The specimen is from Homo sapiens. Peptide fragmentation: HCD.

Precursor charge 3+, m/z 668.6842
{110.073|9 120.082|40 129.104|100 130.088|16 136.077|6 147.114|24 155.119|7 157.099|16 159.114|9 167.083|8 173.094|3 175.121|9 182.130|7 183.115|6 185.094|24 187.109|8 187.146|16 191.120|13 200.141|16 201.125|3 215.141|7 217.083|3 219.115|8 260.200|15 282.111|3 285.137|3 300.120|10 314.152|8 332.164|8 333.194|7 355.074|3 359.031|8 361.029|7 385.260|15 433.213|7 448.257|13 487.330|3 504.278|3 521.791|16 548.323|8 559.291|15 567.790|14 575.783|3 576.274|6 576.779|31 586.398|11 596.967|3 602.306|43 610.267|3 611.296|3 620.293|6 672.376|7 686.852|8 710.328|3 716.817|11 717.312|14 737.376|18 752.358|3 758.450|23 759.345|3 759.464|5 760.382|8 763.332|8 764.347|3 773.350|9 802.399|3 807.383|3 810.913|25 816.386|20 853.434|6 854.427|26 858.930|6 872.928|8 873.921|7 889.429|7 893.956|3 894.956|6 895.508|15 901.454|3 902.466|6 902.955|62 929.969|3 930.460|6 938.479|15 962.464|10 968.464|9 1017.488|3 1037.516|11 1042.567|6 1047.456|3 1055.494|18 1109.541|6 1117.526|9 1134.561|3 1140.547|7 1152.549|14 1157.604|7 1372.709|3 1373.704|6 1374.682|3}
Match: KAPSFTSQDFHGDVNLLK (firm)
Modified residues: none; Calculated monoisotopic mass: 2003.0112 Da; Mass error: +9.7 ppm; Cleavages seen: 15 of 17; Protein match: piRNA biogenesis protein EXD1 (EXD1, Q8NHP7); Position in protein: 364-381; Taxon: Homo sapiens; Measured neutral mass: 2003.031 Da
Identified fragments:
147.114: y1
260.200: y2
187.146: y3++
487.330: y4
586.398: y5
758.450: y7
895.508: y8
448.257: y8++
1042.567: y9
521.791: y9++
1157.604: y10
1372.709: y12
686.852: y12++
737.376: y13++
810.913: y14++
854.427: y15++
902.955: y16++
602.306: y16+++
938.479: y17++
200.141: b2
962.464: b9
1109.541: b10
816.386: b15++
872.928: b16++
129.104: y1-H2O
130.088: y1-NH3
802.399: y14-NH3++
893.956: y16-H2O++
929.969: y17-NH3++
182.130: b2-H2O
183.115: b2-NH3
807.383: b15-H2O++
157.099: PS-CO internal
167.083: PS-H2O internal
185.094: PS internal
285.137: FH internal
314.152: PSF-H2O internal
332.164: PSF internal
433.213: PSFT internal
110.073: imm. H
120.082: imm. F